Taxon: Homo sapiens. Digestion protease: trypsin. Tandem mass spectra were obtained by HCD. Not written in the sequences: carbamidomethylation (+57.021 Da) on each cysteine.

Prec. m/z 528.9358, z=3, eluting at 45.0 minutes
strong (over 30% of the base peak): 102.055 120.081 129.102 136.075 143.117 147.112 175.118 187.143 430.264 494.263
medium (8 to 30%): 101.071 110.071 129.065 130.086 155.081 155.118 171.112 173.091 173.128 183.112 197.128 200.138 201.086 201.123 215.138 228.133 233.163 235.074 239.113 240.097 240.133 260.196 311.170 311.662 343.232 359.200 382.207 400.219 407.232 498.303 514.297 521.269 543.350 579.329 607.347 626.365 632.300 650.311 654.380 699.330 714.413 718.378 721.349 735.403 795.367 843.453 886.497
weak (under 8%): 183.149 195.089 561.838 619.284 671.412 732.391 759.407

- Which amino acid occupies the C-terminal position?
  K (lysine).

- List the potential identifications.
  AEKASYAEQLSM[Oxidation]LK
Estimated probability: 99%
Close rivals: -

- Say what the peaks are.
  imm(Q) 101.07, imm(E) 102.06, y1-H2O 129.10, y1-NH3 130.09, imm(Y) 136.08, y1 147.11, a2 173.09, b2 201.09, y2 260.20, b3-H2O 311.17, y3-CH4SO 343.23, y6-H2O 2+ 359.20, b4-H2O 382.21, b4 400.22, y3 407.23, y4-CH4SO 430.26, y4 494.26, y5-CH4SO 543.35, y5 607.35, b6-H2O 632.30, b6 650.31, y6-NH3 718.38, b7 721.35, y6 735.40